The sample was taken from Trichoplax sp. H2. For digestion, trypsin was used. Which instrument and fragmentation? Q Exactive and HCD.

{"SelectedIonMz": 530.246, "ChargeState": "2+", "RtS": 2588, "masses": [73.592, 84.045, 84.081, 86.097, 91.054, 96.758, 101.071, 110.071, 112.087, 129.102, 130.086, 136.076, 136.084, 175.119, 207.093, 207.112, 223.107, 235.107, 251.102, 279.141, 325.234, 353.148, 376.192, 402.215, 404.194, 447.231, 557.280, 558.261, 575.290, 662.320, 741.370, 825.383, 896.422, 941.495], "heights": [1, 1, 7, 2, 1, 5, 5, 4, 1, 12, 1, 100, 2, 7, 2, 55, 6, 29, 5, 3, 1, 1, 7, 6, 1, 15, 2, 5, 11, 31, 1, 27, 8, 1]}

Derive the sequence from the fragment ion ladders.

A neutral mass of 1058.477 Da follows from the precursor at m/z 530.246 with charge 2+.

In the y series, reading runs from the C-terminus and begins at water plus a proton (19.018):
y1 175.119: +156.101 = R
y3 376.192: +201.073 = a gap that fits N + S (order open)
y4 447.231: +71.039 = A
y5 575.290: +128.059 = Q
y6 662.320: +87.030 = S
y7 825.383: +163.063 = Y
y8 896.422: +71.039 = A
Subtract the last y ion from the whole peptide (MH+): 163.06 = Y

Result: YAYSQA[gap 201.073]R, incomplete where a mass is shown.

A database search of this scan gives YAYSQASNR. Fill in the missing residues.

The gap of 201.073 is SN, calculated 201.075.
Whole peptide: calculated 1058.478 Da, measured 1058.477.

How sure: 99%
Peak assignments: {"imm Q-NH3": 84.045, "imm Q": 101.071, "imm R-NH3": 112.087, "imm Y": 136.076, "y1+": 175.119, "a2+": 207.112, "int. YS-CO": 223.107, "b2+": 235.107, "int. YS": 251.102, "y5-H2O++": 279.141, "y3+": 376.192, "y7-H2O++": 404.194, "y4+": 447.231, "y5-H2O+": 557.280, "y5-NH3+": 558.261, "y5+": 575.290, "y6+": 662.320, "y7+": 825.383, "y8+": 896.422}